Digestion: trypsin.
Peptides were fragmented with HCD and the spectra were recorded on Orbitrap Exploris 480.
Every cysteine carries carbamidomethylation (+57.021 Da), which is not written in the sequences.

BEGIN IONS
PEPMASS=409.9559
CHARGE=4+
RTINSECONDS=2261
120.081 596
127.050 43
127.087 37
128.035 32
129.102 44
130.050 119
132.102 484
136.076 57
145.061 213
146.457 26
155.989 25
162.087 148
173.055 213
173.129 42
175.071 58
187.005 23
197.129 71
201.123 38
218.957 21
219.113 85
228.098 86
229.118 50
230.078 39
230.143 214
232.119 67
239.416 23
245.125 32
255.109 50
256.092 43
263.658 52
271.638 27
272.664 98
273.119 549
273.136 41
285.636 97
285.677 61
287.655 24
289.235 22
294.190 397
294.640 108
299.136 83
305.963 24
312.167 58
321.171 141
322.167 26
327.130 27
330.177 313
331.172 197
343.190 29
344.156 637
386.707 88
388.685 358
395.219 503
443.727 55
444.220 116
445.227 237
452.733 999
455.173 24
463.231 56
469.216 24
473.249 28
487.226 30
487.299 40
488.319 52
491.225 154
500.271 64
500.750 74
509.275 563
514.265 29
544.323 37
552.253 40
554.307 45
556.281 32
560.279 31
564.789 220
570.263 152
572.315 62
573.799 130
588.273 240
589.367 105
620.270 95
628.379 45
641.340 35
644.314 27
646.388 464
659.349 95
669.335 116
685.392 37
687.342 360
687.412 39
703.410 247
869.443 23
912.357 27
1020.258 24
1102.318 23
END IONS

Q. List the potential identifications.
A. (carb)-TQAFELDSDARRGK, probability 85%

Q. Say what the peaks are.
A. 452.73 y8^2+, 344.16 b3, 120.08 imm(F), 509.28 y9^2+, 273.12 b2, 395.22 y7^2+, 294.19 y5^2+, 564.79 y10-H2O^2+, 145.06 b1, 491.23 b4, 573.80 y10^2+, 444.22 y8-NH3^2+, 620.27 b5, 386.71 y7-NH3^2+, 219.11 AF internal, 500.27 y9-H2O^2+, 285.68 y5-NH3^2+, 463.23 a4, 443.73 y8-H2O^2+, 255.11 b2-H2O, 229.12 LD internal, 129.10 y1-H2O, 256.09 b2-NH3, 201.12 LD-CO internal, 245.13 a2, 343.19 y6-NH3^2+, 327.13 b3-NH3

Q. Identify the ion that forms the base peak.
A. m/z 452.733: y8^2+, the last 8 residues (DSDARRGK), charge 2+.

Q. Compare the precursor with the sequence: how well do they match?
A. The mass error is -1.2 ppm, as the calculated m/z is 409.9564.